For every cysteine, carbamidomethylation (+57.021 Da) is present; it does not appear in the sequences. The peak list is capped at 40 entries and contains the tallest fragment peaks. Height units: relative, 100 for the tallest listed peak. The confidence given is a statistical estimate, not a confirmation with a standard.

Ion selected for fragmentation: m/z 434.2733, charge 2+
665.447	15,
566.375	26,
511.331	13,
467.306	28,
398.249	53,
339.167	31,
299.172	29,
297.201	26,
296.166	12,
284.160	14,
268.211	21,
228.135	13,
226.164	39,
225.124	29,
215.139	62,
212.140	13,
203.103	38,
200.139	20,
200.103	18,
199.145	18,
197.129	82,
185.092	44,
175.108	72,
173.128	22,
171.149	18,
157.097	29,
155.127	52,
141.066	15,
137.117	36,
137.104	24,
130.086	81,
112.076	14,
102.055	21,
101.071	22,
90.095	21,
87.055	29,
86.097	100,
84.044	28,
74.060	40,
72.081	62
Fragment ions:
155.127	y1
268.211	y2
467.306	y4
566.375	y5
665.447	y6
203.103	b2
137.117	y1-H2O
185.092	b2-H2O
284.160	b3-H2O
74.060	a1
175.108	a2
299.172	VAQ internal
72.081	imm(V)
84.044	imm(Q-NH3)
86.097	imm(L/I)
101.071	imm(Q)
Leading candidate: TTVVAQLK(+8)
Certainty: 0.99
PTMs: a heavy SILAC label on K8 | Molecular formula: C32[13C]6H70N8[15N]2O12 | Theoretical neutral mass: 866.5317 Da | Protein: Eukaryotic translation initiation factor 3 subunit E (EIF3E, P60228) | Location: 75-82 | Measured neutral mass: 866.532 Da

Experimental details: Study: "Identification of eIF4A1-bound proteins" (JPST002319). The sample was sourced from Homo sapiens. SILAC labelling (light naive, heavy SBP-eIF4A1); streptavidin pulldown from lysates; pulldowns pooled; LC-MS/MS on Q Exactive. The sample: strain: HEK293; material: cells; extract: streptavidin pulldown; silac mix: light naive cells vs heavy SBP-tagged eIF4A1-expressing cells. Digestion of the proteins employed trypsin. Acquisition instrument: Q Exactive.